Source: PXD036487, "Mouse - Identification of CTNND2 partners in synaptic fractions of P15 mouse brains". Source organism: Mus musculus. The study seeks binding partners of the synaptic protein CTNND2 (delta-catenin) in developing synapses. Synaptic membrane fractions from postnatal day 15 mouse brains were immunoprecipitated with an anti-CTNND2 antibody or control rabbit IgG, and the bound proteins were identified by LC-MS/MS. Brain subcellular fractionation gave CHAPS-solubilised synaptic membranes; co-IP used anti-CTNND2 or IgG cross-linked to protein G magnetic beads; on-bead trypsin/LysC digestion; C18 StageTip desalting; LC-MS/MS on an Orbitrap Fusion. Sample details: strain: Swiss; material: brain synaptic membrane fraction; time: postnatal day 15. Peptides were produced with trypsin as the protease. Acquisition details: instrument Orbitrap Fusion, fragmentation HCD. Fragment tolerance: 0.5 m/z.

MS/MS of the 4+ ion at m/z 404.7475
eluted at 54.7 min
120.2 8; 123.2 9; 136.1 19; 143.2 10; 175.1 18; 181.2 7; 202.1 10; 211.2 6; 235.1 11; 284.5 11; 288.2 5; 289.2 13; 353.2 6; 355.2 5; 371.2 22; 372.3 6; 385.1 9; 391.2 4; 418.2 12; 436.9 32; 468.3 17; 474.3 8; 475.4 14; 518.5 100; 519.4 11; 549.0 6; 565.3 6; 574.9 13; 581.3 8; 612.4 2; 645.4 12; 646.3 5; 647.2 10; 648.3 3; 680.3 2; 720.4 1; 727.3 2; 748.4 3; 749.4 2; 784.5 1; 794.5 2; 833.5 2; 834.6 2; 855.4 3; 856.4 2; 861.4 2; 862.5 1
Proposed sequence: KELPLYARPIFLR
Match confidence: 99%
Precursor error: -0.1 ppm; Bonds covered: 7 of 12; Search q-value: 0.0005; Source protein: Long-chain fatty acid transport protein 4 (Slc27a4, Q91VE0); Organism: Mus musculus; Measured neutral mass: 1614.961 Da; Residues whose order the peaks leave open: K1-L3, A7-R8, P9-F11
Peak assignments: 136.1 Imm-Y | 175.1 y1 | 235.1 b4 2+ | 288.2 y2 | 353.2 b3-H2O | 371.2 b3 | 372.3 b3 iso1 | 418.2 y3-NH3 | 436.9 y7 2+ | 468.3 b4 | 518.5 y8 2+ | 574.9 y9 2+ | 581.3 b5 | 645.4 y5 | 646.3 y5 iso1